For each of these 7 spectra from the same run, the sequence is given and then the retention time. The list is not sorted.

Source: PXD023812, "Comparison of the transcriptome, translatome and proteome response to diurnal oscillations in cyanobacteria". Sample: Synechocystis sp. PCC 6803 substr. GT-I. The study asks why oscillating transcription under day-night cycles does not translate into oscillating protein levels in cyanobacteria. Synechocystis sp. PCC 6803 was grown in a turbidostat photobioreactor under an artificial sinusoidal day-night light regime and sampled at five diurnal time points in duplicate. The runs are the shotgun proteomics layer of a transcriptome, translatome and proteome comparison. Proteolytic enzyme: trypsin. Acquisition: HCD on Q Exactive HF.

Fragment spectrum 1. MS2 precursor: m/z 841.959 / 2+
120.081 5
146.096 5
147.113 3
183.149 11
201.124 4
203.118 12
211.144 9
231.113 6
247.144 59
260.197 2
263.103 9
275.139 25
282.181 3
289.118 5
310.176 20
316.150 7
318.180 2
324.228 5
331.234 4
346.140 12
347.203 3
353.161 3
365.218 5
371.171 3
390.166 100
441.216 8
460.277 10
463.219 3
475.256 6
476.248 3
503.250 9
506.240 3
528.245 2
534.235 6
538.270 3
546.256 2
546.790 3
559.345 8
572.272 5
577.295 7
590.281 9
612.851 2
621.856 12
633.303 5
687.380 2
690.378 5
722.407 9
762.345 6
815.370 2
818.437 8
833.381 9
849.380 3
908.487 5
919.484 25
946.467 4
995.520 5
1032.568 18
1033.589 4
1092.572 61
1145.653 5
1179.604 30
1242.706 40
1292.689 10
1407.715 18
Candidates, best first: {"[-17.0265]-QVVMPLLTQITETAR": "99%"}
Fragment matches:
mz,ion
282.181,a3
310.176,b3
324.228,internal PLL
347.203,y3
441.216,b4
476.248,y4
538.270,b5
577.295,y5
612.851,y11-18^2+
621.856,y11^2+
687.380,y12^2+
690.378,y6
818.437,y7
919.484,y8
1032.568,y9
1145.653,y10
1242.706,y11
RT (min): 77.1

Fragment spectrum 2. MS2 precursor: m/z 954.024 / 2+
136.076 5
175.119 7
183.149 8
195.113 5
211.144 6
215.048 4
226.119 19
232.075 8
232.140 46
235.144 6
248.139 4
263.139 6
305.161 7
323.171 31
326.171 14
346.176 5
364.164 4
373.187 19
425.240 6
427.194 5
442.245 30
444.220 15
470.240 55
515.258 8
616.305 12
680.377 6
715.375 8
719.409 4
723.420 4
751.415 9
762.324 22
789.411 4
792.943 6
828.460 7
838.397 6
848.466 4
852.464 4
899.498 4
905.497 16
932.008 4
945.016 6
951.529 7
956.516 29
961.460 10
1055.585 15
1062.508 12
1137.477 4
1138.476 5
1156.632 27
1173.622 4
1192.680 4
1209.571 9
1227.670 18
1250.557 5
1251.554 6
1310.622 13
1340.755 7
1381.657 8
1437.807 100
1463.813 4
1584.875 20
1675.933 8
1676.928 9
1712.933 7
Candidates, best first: {"PPQFPLATVGALVTAPDGR": "99%"}
Fragment matches:
mz,ion
175.119,y1
183.149,internal PL-28
195.113,b2
211.144,internal PL
226.119,internal PQ
232.140,y2
305.161,b3-18
323.171,b3
373.187,internal PQF
427.194,y4-17
442.245,a4
444.220,y4
470.240,b4
515.258,y5
616.305,y6
680.377,b6
715.375,y7
719.409,y15^2+
723.420,a7
751.415,b7
792.943,y16^2+
828.460,y8
852.464,b8
899.498,y9
905.497,y18^2+
945.016,precursor-18^2+
951.529,b9
956.516,y10
1055.585,y11
1156.632,y12
1192.680,b12
1227.670,y13
1340.755,y14
1437.807,y15
1584.875,y16
1712.933,y17
Another precursor seems to contribute: YVTYATFTGDASVLEDR [z=2] - b2 263.139, y7 789.411, y9 961.460, y10 1062.508, y11 1209.571, y12 1310.622, y13 1381.657
RT (min): 61.0

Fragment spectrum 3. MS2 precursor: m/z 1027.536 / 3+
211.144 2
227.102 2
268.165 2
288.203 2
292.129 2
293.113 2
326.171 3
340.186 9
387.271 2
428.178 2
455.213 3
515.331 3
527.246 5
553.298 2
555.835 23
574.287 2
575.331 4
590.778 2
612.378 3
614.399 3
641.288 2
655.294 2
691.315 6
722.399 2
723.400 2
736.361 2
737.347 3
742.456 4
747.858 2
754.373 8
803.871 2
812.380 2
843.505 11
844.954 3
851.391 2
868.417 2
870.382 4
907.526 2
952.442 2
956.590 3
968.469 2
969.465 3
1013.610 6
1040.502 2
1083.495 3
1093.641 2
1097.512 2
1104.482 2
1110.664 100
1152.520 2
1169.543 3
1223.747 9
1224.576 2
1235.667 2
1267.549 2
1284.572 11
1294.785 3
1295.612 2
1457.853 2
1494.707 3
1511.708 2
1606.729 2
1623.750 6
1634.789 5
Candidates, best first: {"NSPEVNINTAEDPIEYALPGITQVQVIR": "99%"}
Fragment matches:
mz,ion
211.144,internal PI
227.102,internal PE
268.165,internal LPG
288.203,y2
293.113,internal EY
326.171,internal PEV
340.186,internal PIE
387.271,y3
428.178,b4
455.213,internal EDPI
515.331,y4
527.246,b5
553.298,internal PEVNI
555.835,y10^2+
574.287,internal PIEYA
612.378,y11^2+
614.399,y5
641.288,b6
736.361,b7-18
737.347,b7-17
742.456,y6
754.373,b7
843.505,y7
851.391,b8-17
868.417,b8
952.442,b9-17
956.590,y8
969.465,b9
1013.610,y9
1040.502,b10
1093.641,y10-17
1110.664,y10
1152.520,b11-17
1169.543,b11
1223.747,y11
1267.549,b12-17
1284.572,b12
1294.785,y12
1457.853,y13
1494.707,b14
1606.729,b15-17
1623.750,b15
RT (min): 63.9

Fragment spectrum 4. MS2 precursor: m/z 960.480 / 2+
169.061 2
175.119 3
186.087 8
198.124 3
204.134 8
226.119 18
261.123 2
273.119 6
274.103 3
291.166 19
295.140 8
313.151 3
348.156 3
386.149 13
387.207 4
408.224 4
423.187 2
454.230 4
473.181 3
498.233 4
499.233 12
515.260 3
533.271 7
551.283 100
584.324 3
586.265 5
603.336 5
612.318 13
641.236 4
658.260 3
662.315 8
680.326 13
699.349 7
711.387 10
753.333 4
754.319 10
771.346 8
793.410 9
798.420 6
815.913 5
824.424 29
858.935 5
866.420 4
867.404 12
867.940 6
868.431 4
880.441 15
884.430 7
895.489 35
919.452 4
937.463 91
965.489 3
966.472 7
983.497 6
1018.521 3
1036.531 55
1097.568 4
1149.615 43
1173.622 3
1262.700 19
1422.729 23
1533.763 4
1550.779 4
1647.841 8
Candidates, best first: {"ANSPQC[+57.0215]LLVGSLEPYSGK": "99%"}
Fragment matches:
mz,ion
169.061,b2-17
186.087,b2
198.124,internal PQ-28
204.134,y2
226.119,internal PQ
261.123,internal PY
273.119,b3
291.166,y3
295.140,internal SPQ-18
313.151,internal SPQ
348.156,internal PYS
386.149,internal PQC[+57.0215]
387.207,internal C[+57.0215]LL
454.230,y4
473.181,internal SPQC[+57.0215]
498.233,b5
499.233,internal PQC[+57.0215]L
533.271,y5-18
551.283,y5
612.318,internal PQC[+57.0215]LL
641.236,b6-17
658.260,b6
662.315,y6-18
680.326,y6
711.387,internal PQC[+57.0215]LLV
753.333,b7-18
754.319,b7-17
771.346,b7
793.410,y7
815.913,y15-17^2+
824.424,y15^2+
858.935,y16-18^2+
866.420,b8-18
867.404,b8-17
867.940,y16^2+
880.441,y8
884.430,b8
919.452,y9-18
937.463,y9
965.489,b9-18
966.472,b9-17
983.497,b9
1018.521,y10-18
1036.531,y10
1149.615,y11
1262.700,y12
1422.729,y13
1533.763,y14-17
1550.779,y14
1647.841,y15
RT (min): 50.0

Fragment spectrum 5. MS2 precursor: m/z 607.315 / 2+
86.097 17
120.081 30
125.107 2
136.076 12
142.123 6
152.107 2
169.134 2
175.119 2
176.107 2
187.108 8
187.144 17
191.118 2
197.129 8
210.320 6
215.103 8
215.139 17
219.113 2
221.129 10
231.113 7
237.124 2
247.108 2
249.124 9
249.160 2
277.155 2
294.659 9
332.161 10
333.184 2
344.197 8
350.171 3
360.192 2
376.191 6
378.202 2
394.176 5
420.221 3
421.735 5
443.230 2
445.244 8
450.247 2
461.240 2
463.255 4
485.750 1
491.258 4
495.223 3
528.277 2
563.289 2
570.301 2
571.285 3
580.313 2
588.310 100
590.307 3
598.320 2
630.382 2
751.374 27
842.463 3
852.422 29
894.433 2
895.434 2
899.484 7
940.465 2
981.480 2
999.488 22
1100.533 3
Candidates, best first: {"LTFTYPASTGR": "99%"}
Fragment matches:
mz,ion
86.097,imm(L/I)
120.081,imm(F)
136.076,imm(Y)
175.119,y1
187.144,a2
197.129,b2-18
215.139,b2
221.129,internal TF-28
231.113,internal TF-18
237.124,y5-18^2+
249.124,internal TF
294.659,y6^2+
332.161,internal YPA
333.184,y3
344.197,b3-18
350.171,internal TFT
376.191,y7^2+
420.221,y4
445.244,b4-18
463.255,b4
491.258,y5
570.301,y6-18
571.285,y6-17
588.310,y6
751.374,y7
852.422,y8
981.480,y9-18
999.488,y9
1100.533,y10
RT (min): 38.0

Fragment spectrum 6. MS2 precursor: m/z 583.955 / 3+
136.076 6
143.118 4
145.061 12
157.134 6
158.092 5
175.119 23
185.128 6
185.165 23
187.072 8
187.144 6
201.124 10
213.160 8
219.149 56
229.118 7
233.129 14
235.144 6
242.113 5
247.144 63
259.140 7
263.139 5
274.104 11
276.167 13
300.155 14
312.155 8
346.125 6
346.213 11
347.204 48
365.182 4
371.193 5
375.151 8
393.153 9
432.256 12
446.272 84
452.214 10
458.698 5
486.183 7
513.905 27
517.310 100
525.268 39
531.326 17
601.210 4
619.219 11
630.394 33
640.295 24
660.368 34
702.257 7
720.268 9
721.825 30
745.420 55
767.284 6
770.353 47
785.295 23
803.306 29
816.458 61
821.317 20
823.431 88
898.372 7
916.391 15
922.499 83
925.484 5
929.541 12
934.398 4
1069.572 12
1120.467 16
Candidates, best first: {"SGETEDTTIADLAVATR": "99%"}
Fragment matches:
mz,ion
145.061,b2
157.134,internal IA-28
158.092,y1-17
175.119,y1
185.128,internal IA
187.072,internal GE
201.124,internal DL-28
229.118,internal DL
259.140,y2-17
274.104,b3
276.167,y2
300.155,internal IAD
346.125,internal TED
347.204,y3
371.193,internal ADLA
375.151,b4
446.272,y4
486.183,b5-18
517.310,y5
601.210,b6-18
619.219,b6
630.394,y6
702.257,b7-18
720.268,b7
745.420,y7
803.306,b8-18
816.458,y8
821.317,b8
916.391,b9-18
929.541,y9
934.398,b9
1120.467,b11
Another precursor seems to contribute: VFVYEVSGLR [z=2] - b2 247.144, b3 346.213, y4 432.256, y5 531.326, y6 660.368, y7 823.431, y8 922.499, y9 1069.572
RT (min): 45.2

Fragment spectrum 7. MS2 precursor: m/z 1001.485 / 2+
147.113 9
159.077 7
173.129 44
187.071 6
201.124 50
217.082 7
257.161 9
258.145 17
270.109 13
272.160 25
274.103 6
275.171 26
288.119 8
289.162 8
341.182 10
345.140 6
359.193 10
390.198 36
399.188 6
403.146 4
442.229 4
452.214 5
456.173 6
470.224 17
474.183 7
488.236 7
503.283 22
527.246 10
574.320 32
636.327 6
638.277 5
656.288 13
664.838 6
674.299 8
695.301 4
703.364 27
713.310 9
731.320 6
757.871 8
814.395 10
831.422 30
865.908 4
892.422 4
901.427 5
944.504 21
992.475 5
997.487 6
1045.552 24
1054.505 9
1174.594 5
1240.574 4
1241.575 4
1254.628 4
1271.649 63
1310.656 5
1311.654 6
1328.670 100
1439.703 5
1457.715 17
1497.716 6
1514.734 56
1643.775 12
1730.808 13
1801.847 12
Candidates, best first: {"TVASEGEGPETLQEALDQK": "99%"}
Fragment matches:
mz,ion
147.113,y1
159.077,internal AS
173.129,a2
187.071,internal EG
201.124,b2
217.082,internal SE
257.161,y2-18
258.145,y2-17
270.109,internal ASE-18
272.160,b3
274.103,internal SEG
275.171,y2
288.119,internal ASE
341.182,b4-18
345.140,internal ASEG
359.193,b4
390.198,y3
403.146,internal SEGE
442.229,internal LQEA
470.224,b5-18
488.236,b5
503.283,y4
527.246,b6-18
574.320,y5
636.327,y11^2+
656.288,b7-18
664.838,y12^2+
674.299,b7
703.364,y6
713.310,b8-18
731.320,b8
757.871,y14^2+
814.395,y7-17
831.422,y7
865.908,y16^2+
892.422,y17-18^2+
901.427,y17^2+
944.504,y8
992.475,precursor-18^2+
1045.552,y9
1174.594,y10
1254.628,y11-17
1271.649,y11
1310.656,y12-18
1311.654,y12-17
1328.670,y12
1439.703,y13-18
1457.715,y13
1497.716,y14-17
1514.734,y14
1643.775,y15
1730.808,y16
1801.847,y17
RT (min): 42.5